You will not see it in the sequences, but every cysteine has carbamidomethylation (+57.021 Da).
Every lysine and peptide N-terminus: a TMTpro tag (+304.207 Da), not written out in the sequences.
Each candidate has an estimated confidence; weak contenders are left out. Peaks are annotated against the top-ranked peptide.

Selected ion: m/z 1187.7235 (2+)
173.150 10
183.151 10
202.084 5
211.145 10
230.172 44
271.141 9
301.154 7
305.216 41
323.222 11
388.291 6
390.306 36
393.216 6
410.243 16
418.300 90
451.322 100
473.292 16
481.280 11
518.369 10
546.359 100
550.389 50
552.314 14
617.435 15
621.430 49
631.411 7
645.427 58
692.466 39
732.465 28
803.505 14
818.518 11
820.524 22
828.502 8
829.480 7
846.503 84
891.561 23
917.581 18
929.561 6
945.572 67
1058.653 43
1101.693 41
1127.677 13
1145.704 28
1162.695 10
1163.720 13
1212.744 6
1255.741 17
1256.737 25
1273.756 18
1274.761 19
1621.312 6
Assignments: PL-CO internal (183.151), SN internal (202.084), PL internal (211.145), AQA internal (271.141), VSN internal (301.154), cleaved tag (305.216), a1 (390.306), QPLA internal (410.243), b1 (418.300), y1 (451.322), PLAQA internal (481.280), a2 (518.369), b2 (546.359), y2 (550.389), PLAQAA internal (552.314), a3 (617.435), y3 (621.430), b3 (645.427), y4 (692.466), b4 (732.465), y5-NH3 (803.505), y5 (820.524), b5-NH3 (829.480), b5 (846.503), y6 (891.561), a6 (917.581), b6 (945.572), b7 (1058.653), y8 (1101.693), b8-H2O (1127.677), b9-H2O (1255.741), b9-H2O 13C (1256.737), b9 (1273.756), b9 13C (1274.761)
Ranked matches:
- LQVSNVLSQPLAQAAVK (prob. 99%)
Theoretical neutral mass: 2373.4241 Da
Precursor mass error: +3.5 ppm
Explained intensity: 86%
Cleavages seen: 14 of 16
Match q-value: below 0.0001
Taxon: Mus musculus
Neutral mass: 2373.432 Da

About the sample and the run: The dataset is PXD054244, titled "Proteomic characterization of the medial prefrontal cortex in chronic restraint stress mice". The specimen is from Mus musculus. Recorded for this sample: material: medial prefrontal cortex. Cleavage enzyme: trypsin. Mass spectrometer used: Orbitrap Fusion Lumos.